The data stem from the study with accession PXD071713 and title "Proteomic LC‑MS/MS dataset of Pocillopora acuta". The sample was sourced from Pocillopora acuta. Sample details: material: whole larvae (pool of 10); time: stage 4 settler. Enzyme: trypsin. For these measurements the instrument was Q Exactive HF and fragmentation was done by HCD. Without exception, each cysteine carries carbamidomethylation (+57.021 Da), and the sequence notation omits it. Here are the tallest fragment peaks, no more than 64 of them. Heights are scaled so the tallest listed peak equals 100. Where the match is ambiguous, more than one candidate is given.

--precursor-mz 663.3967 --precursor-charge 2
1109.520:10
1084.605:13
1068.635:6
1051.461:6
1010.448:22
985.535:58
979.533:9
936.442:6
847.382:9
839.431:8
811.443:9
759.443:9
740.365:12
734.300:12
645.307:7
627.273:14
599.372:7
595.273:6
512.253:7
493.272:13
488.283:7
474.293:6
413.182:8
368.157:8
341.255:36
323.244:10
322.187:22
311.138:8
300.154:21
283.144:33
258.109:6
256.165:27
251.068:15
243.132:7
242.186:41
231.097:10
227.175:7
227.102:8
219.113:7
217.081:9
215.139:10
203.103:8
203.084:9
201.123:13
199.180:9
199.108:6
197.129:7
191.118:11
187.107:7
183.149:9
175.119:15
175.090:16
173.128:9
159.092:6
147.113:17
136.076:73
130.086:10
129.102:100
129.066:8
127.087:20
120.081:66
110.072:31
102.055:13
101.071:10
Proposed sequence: LKVPEWVDLVK (0.99)
PTMs: none | Formula: C64H104N14O16 | Monoisotopic mass: 1324.7755 Da | Precursor error: +2.5 ppm | Share of listed intensity explained: 35% | Backbone bonds with an ion: 5 of 10 | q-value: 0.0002 | Neutral mass: 1324.779 Da
Peak assignments: 147.11 [y1], 474.29 [y4], 759.44 [y6], 985.54 [y8], 493.27 [y8^2], 1084.61 [y9], 242.19 [b2], 341.26 [b3], 129.10 [y1-18], 130.09 [y1-17], 323.24 [b3-18], 413.18 [int PEW], 512.25 [int VPEW], 740.37 [int PEWVDL], 102.06 [imm E], 159.09 [imm W]